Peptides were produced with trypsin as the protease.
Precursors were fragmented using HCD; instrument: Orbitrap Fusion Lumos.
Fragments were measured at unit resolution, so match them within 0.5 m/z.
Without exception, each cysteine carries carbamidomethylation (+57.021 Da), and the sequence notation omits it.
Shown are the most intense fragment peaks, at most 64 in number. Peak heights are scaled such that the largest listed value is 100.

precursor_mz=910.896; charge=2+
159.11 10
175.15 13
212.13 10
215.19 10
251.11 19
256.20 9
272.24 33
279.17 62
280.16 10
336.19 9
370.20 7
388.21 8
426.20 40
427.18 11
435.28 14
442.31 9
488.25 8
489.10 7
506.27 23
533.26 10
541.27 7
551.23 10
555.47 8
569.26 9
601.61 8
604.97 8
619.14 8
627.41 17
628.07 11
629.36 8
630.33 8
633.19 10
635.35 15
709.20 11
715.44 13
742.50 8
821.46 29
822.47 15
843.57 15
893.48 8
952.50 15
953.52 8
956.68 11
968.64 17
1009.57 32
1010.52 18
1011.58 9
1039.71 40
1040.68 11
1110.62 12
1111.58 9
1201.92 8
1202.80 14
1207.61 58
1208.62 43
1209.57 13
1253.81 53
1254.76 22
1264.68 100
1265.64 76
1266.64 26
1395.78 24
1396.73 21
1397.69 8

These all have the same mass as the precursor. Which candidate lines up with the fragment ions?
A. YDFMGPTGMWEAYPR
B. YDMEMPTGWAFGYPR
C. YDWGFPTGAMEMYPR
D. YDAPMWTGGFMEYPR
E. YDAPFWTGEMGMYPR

YDFMGPTGMWEAYPR, candidate A. The counts of b and y ions that match are 16 for A, 6 for B, 4 for C, 5 for D and 5 for E.

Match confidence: very high, 99%
Peak identities: W immonium (159.11), y1 (175.15), a2 (251.11), y2 (272.24), b2 (279.17), b3 (426.20), b3 iso1 (427.18), y3 (435.28), y4-H2O (488.25), y4 (506.27), y5 (635.35), y6 (821.46), y6 iso1 (822.47), y7 (952.50), y7 iso1 (953.52), y8 (1009.57), y8 iso1 (1010.52), y9 (1110.62), y9 iso1 (1111.58), y10 (1207.61), y10 iso1 (1208.62), y11 (1264.68), y11 iso1 (1265.64), y12 (1395.78), y12 iso1 (1396.73)